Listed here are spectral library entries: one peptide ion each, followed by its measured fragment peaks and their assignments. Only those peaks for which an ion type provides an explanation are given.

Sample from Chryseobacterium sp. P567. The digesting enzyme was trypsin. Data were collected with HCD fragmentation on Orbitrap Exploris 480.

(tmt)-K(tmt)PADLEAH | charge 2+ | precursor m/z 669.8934
110.071	349 imm H
156.077	1000 y1+
209.103	79 y2-H2O+
227.114	318 y2+
230.170	170 cleaved tag
284.124	22 int. PAD
338.146	24 y3-H2O+
356.157	22 y3+
435.776	410 b4++
469.241	46 y4+
492.319	96 b5++
526.249	28 int. PADLE
556.839	586 b6++
559.433	84 a1+
587.427	407 b1+
592.358	225 b7++
597.289	19 int. PADLEA
660.886	66 parent-H2O++
752.355	128 y7+
755.523	19 b3+
870.544	253 b4+
983.625	87 b5+
1084.676	88 a6+
1112.671	361 b6+
1155.712	78 a7+
1183.708	212 b7+
Chance of being right: 99%

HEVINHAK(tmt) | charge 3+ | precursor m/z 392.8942
110.071	1000 imm H
201.123	44 int. EV-CO
229.118	29 int. EV
230.170	252 cleaved tag
239.114	48 a2+
249.099	21 b2-H2O+
267.108	108 b2+
292.689	68 y3++
338.183	19 a3+
341.197	16 y4-NH3++
348.167	34 b3-H2O+
349.710	20 y4++
365.684	16 b6++
366.176	68 b3+
376.275	379 y1+
387.220	18 parent-NH3+++
397.739	17 y5-NH3++
447.275	24 y6-NH3++
447.312	227 y2+
479.262	30 b4+
584.364	67 y3+
593.302	45 b5+
Chance of being right: 99%